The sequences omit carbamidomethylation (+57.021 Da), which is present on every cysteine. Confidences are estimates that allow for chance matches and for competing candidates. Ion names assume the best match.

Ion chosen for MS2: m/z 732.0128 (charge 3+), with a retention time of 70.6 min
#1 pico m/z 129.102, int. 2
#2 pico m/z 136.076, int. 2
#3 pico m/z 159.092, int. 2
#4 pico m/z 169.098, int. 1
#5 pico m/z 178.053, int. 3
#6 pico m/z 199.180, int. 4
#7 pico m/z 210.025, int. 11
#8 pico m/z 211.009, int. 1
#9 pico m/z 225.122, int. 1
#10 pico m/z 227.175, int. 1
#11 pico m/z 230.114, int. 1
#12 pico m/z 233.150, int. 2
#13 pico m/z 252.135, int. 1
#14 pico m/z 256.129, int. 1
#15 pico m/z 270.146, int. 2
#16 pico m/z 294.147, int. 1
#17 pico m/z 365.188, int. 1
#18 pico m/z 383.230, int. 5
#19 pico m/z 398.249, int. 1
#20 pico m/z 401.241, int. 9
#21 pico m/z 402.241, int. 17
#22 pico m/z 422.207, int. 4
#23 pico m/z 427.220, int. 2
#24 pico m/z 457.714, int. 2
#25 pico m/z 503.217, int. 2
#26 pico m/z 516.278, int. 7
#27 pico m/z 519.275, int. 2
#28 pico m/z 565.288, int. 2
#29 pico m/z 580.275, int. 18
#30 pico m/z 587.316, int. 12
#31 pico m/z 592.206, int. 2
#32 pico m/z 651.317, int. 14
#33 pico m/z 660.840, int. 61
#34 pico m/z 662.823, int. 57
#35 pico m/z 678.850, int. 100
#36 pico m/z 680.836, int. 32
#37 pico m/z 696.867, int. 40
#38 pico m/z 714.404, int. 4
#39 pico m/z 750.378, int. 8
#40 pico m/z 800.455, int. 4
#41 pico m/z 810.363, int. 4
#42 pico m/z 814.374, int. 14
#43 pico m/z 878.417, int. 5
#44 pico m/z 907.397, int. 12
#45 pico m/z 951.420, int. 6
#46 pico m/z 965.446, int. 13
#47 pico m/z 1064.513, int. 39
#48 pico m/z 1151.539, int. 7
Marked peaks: 129.102 (y1-H2O), 136.076 (imm Y), 159.092 (imm W), 199.180 (a2), 227.175 (b2), 230.114 (int. AGT), 294.147 (y2), 365.188 (y3), 422.207 (y4), 516.278 (y6-CH4SO), 580.275 (y6), 587.316 (y7-CH4SO), 651.317 (y7), 750.378 (y8-CH4SO), 814.374 (y8), 965.446 (b9), 1064.513 (b10), 1151.539 (b11)
Likeliest peptide: ILWADHGDGVSTQYAGTGAM[+15.9949]K
Probability: 99%
Theoretical neutral mass: 2193.0161 Da
Mass error: +0.2 ppm
Backbone bonds with an ion: 10 of 20
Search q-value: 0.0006
From protein: SAC domain-containing protein (CHLRE_09g388750v5, A0A2K3DDN4)
Protein positions: 453-473
Species: Chlamydomonas reinhardtii

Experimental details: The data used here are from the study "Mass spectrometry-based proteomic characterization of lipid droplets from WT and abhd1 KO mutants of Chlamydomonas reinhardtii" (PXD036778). Species sampled: Chlamydomonas reinhardtii. Sample conditions: material: isolated lipid droplets; treatment: nitrogen starvation; genotype: abhd1-2 knockout. Protein digestion was performed with trypsin. Source instrument: Q Exactive HF.